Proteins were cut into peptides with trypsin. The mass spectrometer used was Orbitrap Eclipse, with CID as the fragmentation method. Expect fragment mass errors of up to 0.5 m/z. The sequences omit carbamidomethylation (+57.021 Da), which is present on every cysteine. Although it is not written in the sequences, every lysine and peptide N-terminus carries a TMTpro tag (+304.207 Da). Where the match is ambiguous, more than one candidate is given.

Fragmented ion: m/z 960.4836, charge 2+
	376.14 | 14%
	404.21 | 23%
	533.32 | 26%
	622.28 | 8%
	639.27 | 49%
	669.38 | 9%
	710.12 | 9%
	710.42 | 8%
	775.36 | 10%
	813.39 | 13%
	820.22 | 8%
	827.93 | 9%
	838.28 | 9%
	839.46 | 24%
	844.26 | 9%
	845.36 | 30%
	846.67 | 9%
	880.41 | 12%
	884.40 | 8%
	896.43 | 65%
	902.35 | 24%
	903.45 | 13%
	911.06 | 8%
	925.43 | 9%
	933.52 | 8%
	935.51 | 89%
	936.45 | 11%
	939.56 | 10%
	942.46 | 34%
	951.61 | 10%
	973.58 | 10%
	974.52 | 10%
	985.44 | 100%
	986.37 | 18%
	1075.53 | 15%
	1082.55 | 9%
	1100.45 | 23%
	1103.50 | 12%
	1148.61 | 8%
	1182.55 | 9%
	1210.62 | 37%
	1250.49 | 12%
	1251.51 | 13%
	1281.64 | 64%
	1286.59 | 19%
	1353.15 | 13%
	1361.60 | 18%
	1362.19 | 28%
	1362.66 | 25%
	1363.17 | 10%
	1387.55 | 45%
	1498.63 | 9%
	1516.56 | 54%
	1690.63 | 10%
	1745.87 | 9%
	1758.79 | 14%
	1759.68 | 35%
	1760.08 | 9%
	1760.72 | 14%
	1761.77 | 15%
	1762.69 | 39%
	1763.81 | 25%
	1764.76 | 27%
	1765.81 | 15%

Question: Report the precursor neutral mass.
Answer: The calculation (m/z − 1.00728) × 2 returns 1918.953 Da.

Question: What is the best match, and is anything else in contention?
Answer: VETWDFQAPGFYR, probability 99%

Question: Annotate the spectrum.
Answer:
m/z 376.14: a1+
m/z 404.21: b1+
m/z 533.32: b2+
m/z 622.28: y5-NH3+
m/z 639.27: y5+
m/z 710.42: y6+
m/z 838.28: y7+
m/z 935.51: b5+
m/z 936.45: b5+ 13C
m/z 951.61: parent-H2O++
m/z 985.44: y8+
m/z 986.37: y8+ 13C
m/z 1082.55: b6+
m/z 1100.45: y9+
m/z 1182.55: a7+
m/z 1210.62: b7+
m/z 1281.64: b8+
m/z 1286.59: y10+
m/z 1361.60: b9-NH3+
m/z 1387.55: y11+
m/z 1498.63: y12-H2O+
m/z 1516.56: y12+
m/z 1745.87: b12+

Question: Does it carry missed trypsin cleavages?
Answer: None were missed.

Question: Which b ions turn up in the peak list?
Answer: b1, b2, b5, b6, b7, b8 and b12.

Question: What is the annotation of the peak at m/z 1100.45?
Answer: m/z 1100.45 is identified as y9+, representing the last 9 residues (DFQAPGFYR), charge 1+.

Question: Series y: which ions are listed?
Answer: y5, y6, y7, y8, y9, y10, y11 and y12.